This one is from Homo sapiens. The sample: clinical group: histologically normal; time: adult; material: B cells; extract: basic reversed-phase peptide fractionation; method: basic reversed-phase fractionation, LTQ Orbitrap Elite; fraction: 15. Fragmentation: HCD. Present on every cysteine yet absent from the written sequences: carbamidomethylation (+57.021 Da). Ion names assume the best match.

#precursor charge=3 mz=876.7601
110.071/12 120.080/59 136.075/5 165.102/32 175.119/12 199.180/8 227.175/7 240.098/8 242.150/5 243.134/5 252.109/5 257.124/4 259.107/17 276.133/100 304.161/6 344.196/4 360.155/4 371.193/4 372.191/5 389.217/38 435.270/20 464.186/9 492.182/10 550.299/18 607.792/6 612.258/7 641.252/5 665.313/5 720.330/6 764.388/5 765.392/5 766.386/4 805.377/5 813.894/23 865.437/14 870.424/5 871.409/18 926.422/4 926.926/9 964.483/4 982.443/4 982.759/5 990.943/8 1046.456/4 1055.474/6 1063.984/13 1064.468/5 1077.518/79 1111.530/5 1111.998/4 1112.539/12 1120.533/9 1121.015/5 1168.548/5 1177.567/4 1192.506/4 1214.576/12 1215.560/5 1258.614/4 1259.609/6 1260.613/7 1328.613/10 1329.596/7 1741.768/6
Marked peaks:
| m/z | ion |
|---|---|
| 110.071 | H immonium |
| 120.080 | F immonium |
| 175.119 | y1 |
| 199.180 | LL-CO internal |
| 227.175 | LL internal |
| 242.150 | QL internal |
| 243.134 | LE internal |
| 252.109 | NH internal |
| 257.124 | QQ internal |
| 259.107 | b2-NH3 |
| 276.133 | b2 |
| 371.193 | LEQ internal |
| 372.191 | b3-NH3 |
| 389.217 | b3 |
| 435.270 | y3 |
| 464.186 | NHPD internal |
| 550.299 | y4 |
| 607.792 | y10^2+ |
| 720.330 | y12-NH3^2+ |
| 764.388 | y6 |
| 805.377 | y14-NH3^2+ |
| 813.894 | y14^2+ |
| 865.437 | y7 |
| 870.424 | b7-NH3 |
| 871.409 | y15^2+ |
| 926.926 | y16-NH3^2+ |
| 990.943 | y17-NH3^2+ |
| 1055.474 | y18-NH3^2+ |
| 1063.984 | y18^2+ |
| 1077.518 | y9 |
| 1111.530 | y19-H2O^2+ |
| 1120.533 | y19^2+ |
| 1168.548 | y20-NH3^2+ |
| 1214.576 | y10 |
| 1328.613 | y11 |
Assignment: FQLLEQQN[+0.9840]GLQNHPDTVDDLFR, 0.95
PTMs: deamidation on N8 | Chemical formula: C115H174N32O39 | Precursor error: -1.2 ppm | Matched intensity: 75% | Bonds covered: 13 of 21 | From protein: Transportin-3 (TNPO3, Q9Y5L0) | Residues whose order the peaks leave open: F1-Q2, E5-Q7, G9-Q11, P14-D15, V17-D18, L20-F21